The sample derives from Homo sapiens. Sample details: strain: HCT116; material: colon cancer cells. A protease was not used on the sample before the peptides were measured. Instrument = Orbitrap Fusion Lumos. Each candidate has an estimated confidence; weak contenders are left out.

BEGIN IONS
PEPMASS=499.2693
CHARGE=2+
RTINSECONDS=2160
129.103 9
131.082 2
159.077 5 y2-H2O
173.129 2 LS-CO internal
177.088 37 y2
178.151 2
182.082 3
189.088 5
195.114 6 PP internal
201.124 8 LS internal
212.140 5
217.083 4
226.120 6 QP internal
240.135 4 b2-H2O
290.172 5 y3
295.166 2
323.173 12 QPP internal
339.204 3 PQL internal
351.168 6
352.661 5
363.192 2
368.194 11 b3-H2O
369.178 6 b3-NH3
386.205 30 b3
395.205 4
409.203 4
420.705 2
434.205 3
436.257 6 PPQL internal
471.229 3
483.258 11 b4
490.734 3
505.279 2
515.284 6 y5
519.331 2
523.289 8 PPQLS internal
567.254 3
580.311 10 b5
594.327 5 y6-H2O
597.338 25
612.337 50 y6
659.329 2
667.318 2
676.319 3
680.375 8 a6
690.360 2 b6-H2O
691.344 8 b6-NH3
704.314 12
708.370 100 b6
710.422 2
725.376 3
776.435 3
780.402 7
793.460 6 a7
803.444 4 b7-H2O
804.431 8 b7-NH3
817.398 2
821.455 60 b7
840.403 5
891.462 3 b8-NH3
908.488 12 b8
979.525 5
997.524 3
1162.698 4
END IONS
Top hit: KEQPPQLSA 0.99
Formula: C43H72N12O15; Share of listed intensity explained: 75%; Backbone bonds with an ion: 6 of 8; Source protein: Protein phosphatase 1 regulatory subunit 37 (PPP1R37, O75864); Residues: 464-472; Taxon: Homo sapiens; Measured neutral mass: 996.524 Da